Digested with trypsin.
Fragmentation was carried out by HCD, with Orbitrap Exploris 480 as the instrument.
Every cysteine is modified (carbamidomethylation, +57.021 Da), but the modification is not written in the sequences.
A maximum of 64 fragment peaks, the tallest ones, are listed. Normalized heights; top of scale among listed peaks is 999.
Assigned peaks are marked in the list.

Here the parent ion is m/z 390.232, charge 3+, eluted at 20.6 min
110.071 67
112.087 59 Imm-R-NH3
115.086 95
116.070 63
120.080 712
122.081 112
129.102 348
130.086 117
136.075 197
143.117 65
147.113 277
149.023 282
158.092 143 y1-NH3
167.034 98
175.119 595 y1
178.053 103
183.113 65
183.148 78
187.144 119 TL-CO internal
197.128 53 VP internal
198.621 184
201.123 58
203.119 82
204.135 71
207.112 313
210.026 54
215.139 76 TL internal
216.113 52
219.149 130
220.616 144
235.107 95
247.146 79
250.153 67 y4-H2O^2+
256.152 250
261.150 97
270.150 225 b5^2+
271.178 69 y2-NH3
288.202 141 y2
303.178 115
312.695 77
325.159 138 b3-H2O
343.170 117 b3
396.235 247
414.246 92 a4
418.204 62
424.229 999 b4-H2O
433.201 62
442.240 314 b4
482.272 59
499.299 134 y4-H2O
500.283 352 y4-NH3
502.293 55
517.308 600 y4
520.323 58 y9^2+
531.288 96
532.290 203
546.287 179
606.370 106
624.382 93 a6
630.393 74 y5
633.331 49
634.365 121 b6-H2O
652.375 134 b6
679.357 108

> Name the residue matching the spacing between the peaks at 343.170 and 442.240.
A residue mass of 99.068, that of valine (V), matches the observed gap of 99.070.

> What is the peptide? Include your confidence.
EGRVPLQTLR
Match confidence: firm
Next best: none close

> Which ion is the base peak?
At m/z 424.229: b4-H2O, corresponding to the first 4 residues (EGRV), charge 1+ after loss of water.